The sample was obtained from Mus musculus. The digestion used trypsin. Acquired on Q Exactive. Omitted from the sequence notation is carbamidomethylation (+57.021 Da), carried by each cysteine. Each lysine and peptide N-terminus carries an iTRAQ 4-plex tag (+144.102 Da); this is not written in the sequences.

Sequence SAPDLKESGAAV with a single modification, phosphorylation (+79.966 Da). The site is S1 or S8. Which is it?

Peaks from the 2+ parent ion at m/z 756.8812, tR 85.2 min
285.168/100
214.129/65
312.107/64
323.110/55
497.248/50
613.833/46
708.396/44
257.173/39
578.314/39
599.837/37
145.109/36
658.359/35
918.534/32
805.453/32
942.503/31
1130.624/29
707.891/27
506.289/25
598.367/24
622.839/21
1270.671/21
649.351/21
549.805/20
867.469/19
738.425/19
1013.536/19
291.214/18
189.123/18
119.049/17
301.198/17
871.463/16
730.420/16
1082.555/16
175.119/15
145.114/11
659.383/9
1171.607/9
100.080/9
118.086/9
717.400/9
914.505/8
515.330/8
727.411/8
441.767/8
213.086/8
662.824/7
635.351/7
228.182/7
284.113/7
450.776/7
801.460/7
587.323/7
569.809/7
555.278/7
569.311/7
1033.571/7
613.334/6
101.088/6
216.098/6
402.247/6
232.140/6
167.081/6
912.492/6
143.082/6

Judged by b1 at 312.107, y7 at 805.453 and y8 at 918.534, the fit is to S1 and not to S8. site: S1 | peptide: S(+79.97)APDLKESGAAV.

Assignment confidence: confident
Peak labels:
118.086 y1
143.082 internal-AA
145.109 intact tag
189.123 y2
213.086 internal-PD
216.098 internal-SGA
284.113 a1
285.168 b2-H3PO4
312.107 b1
402.247 internal-KE
441.767 b6-H3PO4^2
497.248 b4-H3PO4
506.289 b7-H3PO4^2
515.330 internal-LKE
549.805 b8-H3PO4^2
555.278 b7^2
578.314 b9-H3PO4^2
598.367 internal-PDLK
613.833 b10-H3PO4^2
649.351 b11-H3PO4^2
662.824 b10^2
707.891 precursor-H3PO4^2
708.396 precursor-H3PO4^2 M+1
727.411 internal-PDLKE
805.453 y7
918.534 y8
1033.571 y9
1130.624 y10